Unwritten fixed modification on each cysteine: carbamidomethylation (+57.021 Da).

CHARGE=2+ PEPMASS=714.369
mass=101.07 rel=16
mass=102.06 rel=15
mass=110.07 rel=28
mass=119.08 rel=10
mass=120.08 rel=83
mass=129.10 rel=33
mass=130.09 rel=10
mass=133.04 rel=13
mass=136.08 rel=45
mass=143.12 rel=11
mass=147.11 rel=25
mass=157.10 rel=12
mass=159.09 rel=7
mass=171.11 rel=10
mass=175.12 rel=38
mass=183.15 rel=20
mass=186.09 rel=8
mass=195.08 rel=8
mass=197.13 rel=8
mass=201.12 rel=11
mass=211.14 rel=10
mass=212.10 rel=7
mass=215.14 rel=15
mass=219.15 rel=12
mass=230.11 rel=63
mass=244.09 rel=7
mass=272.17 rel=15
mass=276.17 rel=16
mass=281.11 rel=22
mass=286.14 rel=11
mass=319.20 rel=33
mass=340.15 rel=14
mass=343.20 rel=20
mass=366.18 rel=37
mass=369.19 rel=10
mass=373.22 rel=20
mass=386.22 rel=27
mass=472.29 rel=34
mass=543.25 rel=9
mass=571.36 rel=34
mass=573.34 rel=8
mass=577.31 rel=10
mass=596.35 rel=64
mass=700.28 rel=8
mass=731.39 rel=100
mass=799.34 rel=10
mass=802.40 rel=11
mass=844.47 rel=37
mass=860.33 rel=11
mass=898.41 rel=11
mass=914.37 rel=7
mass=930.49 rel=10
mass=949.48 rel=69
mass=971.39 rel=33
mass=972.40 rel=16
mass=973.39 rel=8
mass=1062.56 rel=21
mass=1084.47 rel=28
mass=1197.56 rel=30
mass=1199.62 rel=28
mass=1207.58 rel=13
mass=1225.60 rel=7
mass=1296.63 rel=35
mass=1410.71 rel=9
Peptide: LDHIFNDEGVLR
Confidence: 0.99
PTMs: none | Formula: C63H98N18O20 | Theoretical neutral mass: 1426.7205 Da | Matched intensity: 27% | Bond coverage: 6 of 11 | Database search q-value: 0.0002 | Neutral mass: 1426.723 Da
Fragment annotation:
imm(F)	120.08
y8	949.48
y1	175.12
b3	366.18
y11-H2O	1296.63
imm(H)	110.07
y10	1199.62
y9	1062.56
imm(E)	102.06
a2	201.12
y7	802.40
y5	573.34

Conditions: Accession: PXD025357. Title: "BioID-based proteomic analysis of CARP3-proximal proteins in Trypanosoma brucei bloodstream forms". Organism: Trypanosoma brucei. The proteins were cleaved with trypsin. These spectra were measured on Q Exactive. Multiply charged fragments may be listed at their singly charged m/z, since the data were charge-deconvoluted.